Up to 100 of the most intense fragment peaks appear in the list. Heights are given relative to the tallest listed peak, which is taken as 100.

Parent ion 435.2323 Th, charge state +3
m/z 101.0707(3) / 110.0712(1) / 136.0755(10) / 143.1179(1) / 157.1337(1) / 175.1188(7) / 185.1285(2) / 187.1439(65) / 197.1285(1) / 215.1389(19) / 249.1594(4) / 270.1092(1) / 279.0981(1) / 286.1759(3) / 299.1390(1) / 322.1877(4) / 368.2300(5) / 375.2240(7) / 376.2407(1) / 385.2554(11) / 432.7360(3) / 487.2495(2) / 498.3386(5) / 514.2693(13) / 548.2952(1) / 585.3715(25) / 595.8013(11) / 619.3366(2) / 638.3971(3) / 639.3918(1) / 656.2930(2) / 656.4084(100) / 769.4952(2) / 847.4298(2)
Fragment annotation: [(514.2693, "y8^2+"), (595.8013, "y9^2+"), (136.0755, "immonium Y"), (175.1188, "y1"), (375.2240, "y6^2+"), (249.1594, "a2"), (432.7360, "y7^2+"), (619.3366, "y5-NH3"), (548.2952, "y4-NH3")]
Putative peptide: IYYDLAAYRR, high
Molecular formula: C61H90N16O16 | Backbone bonds with an ion: 5 of 9 | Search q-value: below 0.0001 | Protein: oxoglutarate dehydrogenase (succinyl-transferring) (Amuc_1693, B2UM67) | Protein positions: 811-820 | Taxon: Akkermansia muciniphila | Precursor neutral mass: 1302.675 Da | Stretches of unproven order: L5-R9
Probable co-eluting peptide: TLASLPLR (2+, m/z 435.77): b2 215.1389, b3 286.1759, y3 385.2554, y4 498.3386, y5 585.3715, y6 656.4084, y7 769.4952

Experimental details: Sample species: Akkermansia muciniphila ATCC BAA-835. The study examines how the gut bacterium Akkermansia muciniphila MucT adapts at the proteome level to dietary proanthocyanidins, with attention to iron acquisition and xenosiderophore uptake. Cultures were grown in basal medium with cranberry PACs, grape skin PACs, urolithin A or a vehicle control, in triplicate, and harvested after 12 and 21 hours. Conditions of this sample: strain: MucT (ATCC BAA-835); material: cells; medium: basal medium; treatment: vehicle control; time: 12 h. Cleavage enzyme: trypsin. Setup: Orbitrap Exploris 480, HCD.